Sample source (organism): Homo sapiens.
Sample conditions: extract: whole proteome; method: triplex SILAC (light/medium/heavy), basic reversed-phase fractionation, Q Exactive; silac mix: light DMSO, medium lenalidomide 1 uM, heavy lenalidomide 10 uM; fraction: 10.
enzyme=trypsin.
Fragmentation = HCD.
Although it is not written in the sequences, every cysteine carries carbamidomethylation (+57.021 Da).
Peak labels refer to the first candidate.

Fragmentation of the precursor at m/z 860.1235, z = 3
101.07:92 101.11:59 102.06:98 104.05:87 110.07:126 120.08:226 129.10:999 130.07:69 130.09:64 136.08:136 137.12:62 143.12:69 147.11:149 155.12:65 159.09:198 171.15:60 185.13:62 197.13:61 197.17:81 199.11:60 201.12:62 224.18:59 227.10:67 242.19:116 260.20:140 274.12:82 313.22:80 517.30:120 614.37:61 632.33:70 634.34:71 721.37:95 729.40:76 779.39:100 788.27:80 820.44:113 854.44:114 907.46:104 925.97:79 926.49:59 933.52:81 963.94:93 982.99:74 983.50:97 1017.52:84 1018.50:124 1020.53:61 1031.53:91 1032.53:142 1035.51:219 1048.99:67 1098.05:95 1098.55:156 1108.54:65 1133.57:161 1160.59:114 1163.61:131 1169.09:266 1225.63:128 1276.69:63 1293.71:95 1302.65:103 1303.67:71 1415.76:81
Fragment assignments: 147.11 is y1 +K, 260.20 is y2 +I, 517.30 is y4 +QE, 632.33 is y5 +D, 779.39 is y6 +F, 907.46 is y7 +Q, 1035.51 is y8 +Q, 1163.61 is y9 +K, 1276.69 is y10 +L, 982.99 is y16++, 1032.53 is y17++ +V, 1098.05 is y18++ +M, 1133.57 is y19++ +A, 1169.09 is y20++ +A, 1225.63 is y21++ +L, 242.19 is b2 +KL, 313.22 is b3 +A, 614.37 is b6 +AMV, 729.40 is b7 +D, 1302.65 is b12, 1415.76 is b13 +L, 1031.53 is b18++, 129.10 is y1-H2O, 130.09 is y1-NH3, 224.18 is b2-H2O, 101.11 is a1, 854.44 is precursor-NH3+++, 185.13 is LA internal, 274.12 is AAM internal, 101.07 is imm Q, 102.06 is imm E, 104.05 is imm M, 120.08 is imm F, 983.50 is y16++ iso1, 1098.55 is y18++ iso1
Top hit: KLAAMVDITTEELKQQFDQEIK
Estimated confidence: 99%
Could also be: none found
Monoisotopic mass: 2577.3360 Da
Intensity explained: 66%
Observed mass: 2577.349 Da
Order taken from the database: I8-E12, Q19-E20